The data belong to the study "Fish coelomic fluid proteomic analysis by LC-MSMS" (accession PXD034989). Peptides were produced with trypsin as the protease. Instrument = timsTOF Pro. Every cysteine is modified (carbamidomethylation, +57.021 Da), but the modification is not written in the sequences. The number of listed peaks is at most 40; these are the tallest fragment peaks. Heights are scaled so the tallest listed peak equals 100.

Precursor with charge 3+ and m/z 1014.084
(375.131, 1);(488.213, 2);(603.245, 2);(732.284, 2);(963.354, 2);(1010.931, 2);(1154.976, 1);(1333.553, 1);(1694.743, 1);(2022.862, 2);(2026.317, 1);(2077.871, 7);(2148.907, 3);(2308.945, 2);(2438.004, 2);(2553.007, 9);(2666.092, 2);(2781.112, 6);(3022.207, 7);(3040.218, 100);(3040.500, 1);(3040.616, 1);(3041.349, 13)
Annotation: b3 (375.131) | b4 (488.213) | b5 (603.245) | b6 (732.284) | b8 (963.354) | y18++ (1010.931) | y21++ (1154.976) | y24++ (1333.553) | y15 (1694.743) | y19 (2077.871) | y20 (2148.907) | y21 (2308.945) | y22 (2438.004) | y23 (2553.007) | y24 (2666.092) | y25 (2781.112) | parent (3040.218)
Suggested sequence: CVDIDECAGPDNSCDGHGCINLVGSYR, fairly high, 90%
Modifications: only the fixed ones | Chemical formula: C120H186N38O47S4 | Monoisotopic mass: 3039.2215 Da | Intensity explained: 85% | Bonds covered: 9 of 26 | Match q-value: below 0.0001 | Precursor neutral mass: 3039.230 Da | Order not fixed by the main ion series: C1-V2, P10-N12, S13-R27